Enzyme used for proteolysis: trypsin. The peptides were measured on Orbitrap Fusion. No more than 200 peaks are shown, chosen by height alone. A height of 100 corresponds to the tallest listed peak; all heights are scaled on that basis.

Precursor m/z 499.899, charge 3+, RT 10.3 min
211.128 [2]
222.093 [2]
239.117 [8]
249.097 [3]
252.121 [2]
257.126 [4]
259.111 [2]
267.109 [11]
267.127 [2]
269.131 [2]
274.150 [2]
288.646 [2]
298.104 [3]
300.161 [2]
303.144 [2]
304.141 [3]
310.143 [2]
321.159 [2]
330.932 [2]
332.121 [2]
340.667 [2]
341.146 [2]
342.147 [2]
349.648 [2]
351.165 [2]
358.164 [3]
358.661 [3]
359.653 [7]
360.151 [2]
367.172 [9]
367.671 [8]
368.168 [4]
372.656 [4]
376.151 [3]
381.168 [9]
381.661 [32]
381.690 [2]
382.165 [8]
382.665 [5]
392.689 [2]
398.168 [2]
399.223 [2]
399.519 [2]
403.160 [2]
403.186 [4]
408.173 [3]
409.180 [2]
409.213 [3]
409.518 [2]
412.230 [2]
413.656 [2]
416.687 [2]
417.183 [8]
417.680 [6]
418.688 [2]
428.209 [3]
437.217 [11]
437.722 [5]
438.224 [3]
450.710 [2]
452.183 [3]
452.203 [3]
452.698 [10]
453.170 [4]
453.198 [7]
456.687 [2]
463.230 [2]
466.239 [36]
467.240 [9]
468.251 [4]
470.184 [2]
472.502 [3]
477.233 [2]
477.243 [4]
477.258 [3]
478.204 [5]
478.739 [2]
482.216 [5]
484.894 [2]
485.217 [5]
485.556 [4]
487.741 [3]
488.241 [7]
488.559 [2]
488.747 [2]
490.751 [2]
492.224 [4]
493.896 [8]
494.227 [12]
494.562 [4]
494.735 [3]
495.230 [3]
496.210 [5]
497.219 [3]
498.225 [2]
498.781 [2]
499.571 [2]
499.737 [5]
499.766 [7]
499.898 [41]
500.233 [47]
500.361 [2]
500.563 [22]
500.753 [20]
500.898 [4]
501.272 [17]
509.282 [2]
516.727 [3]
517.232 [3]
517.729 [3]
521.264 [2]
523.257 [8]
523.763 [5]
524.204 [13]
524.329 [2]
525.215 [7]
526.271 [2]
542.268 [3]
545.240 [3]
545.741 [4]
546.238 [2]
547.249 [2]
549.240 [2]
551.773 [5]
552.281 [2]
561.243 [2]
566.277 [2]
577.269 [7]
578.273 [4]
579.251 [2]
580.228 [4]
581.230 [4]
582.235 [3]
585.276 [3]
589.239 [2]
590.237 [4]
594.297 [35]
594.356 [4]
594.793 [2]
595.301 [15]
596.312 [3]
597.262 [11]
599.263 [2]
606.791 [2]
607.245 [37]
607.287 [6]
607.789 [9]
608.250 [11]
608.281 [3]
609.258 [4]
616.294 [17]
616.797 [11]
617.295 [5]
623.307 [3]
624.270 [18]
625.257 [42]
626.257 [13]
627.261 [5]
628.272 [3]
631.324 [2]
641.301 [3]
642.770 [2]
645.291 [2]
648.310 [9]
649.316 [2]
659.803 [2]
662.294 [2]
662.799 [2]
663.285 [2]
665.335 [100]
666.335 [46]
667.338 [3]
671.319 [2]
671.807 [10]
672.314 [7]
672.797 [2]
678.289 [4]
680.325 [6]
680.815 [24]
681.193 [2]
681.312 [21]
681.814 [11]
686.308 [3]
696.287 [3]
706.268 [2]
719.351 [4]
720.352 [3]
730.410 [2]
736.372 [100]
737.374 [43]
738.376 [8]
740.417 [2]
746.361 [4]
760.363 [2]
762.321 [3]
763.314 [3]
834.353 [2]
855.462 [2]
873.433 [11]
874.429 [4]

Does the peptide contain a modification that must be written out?
Yes (deamidation on Q3).

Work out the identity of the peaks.
239.117 [a2], 249.097 [b2-H2O], 257.126 [internal AQG], 267.109 [b2], 367.172 [internal GATH], 372.656 [b7-H2O^2+], 381.661 [b7^2+], 382.165 [b7^2+ iso1], 382.665 [b7^2+ iso2], 408.173 [b8-H2O^2+], 409.213 [y3], 417.183 [b8^2+], 437.217 [y8^2+], 437.722 [y8^2+ iso1], 438.224 [y8^2+ iso2], 452.698 [b9^2+], 453.170 [b4], 453.198 [b9^2+ iso1], 466.239 [y4], 467.240 [y4 iso1], 478.739 [y9-H2O^2+], 487.741 [y9^2+], 493.896 [prec-H2O^3+], 494.227 [prec-NH3^3+], 494.562 [prec-NH3^3+ iso1], 499.898 [prec^3+], 500.233 [prec^3+ iso1], 500.563 [prec^3+ iso2], 500.898 [prec^3+ iso3], 516.727 [b10^2+], 517.232 [b10^2+ iso1], 517.729 [b10^2+ iso2], 523.257 [y10^2+], 523.763 [y10^2+ iso1], 524.204 [b5], 545.240 [b11^2+], 545.741 [b11^2+ iso1], 546.238 [b11^2+ iso2], 551.773 [y11^2+], 577.269 [y5-NH3], 578.273 [y5-NH3 iso1], 594.297 [y5], 595.301 [y5 iso1], 597.262 [a6], 607.245 [b6-H2O], 607.287 [y12-H2O^2+], 607.789 [y12-NH3^2+], 608.250 [b6-H2O iso1], 609.258 [b6-H2O iso2], 616.294 [y12^2+], 616.797 [y12^2+ iso1], 617.295 [y12^2+ iso2], 625.257 [b6], 626.257 [b6 iso1], 627.261 [b6 iso2], 648.310 [y6-NH3], 649.316 [y6-NH3 iso1], 662.294 [b13^2+], 662.799 [b13^2+ iso1], 665.335 [y6], 666.335 [y6 iso1], 667.338 [y6 iso2], 671.807 [y13-H2O^2+], 672.314 [y13-H2O^2+ iso1], 680.815 [y13^2+], 681.312 [y13^2+ iso1], 681.814 [y13^2+ iso2], 719.351 [y7-NH3], 720.352 [y7-NH3 iso1], 736.372 [y7], 737.374 [y7 iso1], 738.376 [y7 iso2], 762.321 [b7], 873.433 [y8], 874.429 [y8 iso1]

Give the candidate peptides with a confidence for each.
HEQ[Deamidated]GATHAAQGYAR
Certainty: 0.99

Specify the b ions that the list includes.
b2, b4, b5, b6, b7, b8, b9, b10, b11 and b13.

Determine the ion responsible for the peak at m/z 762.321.
The m/z 762.321 peak is b7, meaning the first 7 residues (HEQGATH), charge 1+.